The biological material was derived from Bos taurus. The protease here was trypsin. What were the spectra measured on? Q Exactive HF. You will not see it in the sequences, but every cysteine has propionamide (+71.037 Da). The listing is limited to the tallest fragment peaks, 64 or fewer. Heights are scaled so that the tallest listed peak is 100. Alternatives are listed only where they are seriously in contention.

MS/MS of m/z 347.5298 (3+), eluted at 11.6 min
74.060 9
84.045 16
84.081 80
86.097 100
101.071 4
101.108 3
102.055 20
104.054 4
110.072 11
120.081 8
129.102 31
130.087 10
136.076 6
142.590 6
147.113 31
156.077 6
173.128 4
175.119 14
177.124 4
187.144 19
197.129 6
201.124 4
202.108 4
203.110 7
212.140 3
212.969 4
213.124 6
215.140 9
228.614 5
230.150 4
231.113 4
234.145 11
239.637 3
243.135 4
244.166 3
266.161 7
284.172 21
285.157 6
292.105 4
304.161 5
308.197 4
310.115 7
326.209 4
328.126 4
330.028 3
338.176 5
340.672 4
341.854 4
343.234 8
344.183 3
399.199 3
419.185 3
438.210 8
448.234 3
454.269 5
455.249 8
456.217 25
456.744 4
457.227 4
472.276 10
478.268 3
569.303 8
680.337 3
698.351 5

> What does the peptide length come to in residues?
Number of residues: 9.

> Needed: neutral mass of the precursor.
1039.568 Da, found by subtracting 1.00728 from the m/z and multiplying the difference by 3.

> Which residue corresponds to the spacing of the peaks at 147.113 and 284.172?
The difference is 137.059, which corresponds to histidine (H), residue mass 137.059.

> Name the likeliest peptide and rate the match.
KTLELGDHK 99%

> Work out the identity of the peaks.
147.11	y1
74.06	y1(2+)
284.17	y2
142.59	y2(2+)
399.20	y3
456.22	y4
228.61	y4(2+)
569.30	y5
285.16	y5(2+)
698.35	y6
456.74	y8(2+)
230.15	b2
343.23	b3
472.28	b4
129.10	y1-18
130.09	y1-17
266.16	y2-18
438.21	y4-18
680.34	y6-18
340.67	y6-18(2+)
448.23	y8-17(2+)
212.14	b2-18
213.12	b2-17
326.21	b3-17
454.27	b4-18
455.25	b4-17
101.11	a1
341.85	p-17(3+)
187.14	internal TL-28
197.13	internal TL-18
215.14	internal TL
243.14	internal LE
310.12	internal GDH
344.18	internal TLE
84.05	immonium E-18
84.08	immonium K-17
86.10	immonium L/I
102.06	immonium E
110.07	immonium H

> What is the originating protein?
Cadherin-1 (CDH1, Q6R8F2), residues 656 to 664.

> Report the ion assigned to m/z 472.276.
m/z 472.276 = b4; the first 4 residues (KTLE), charge 1+.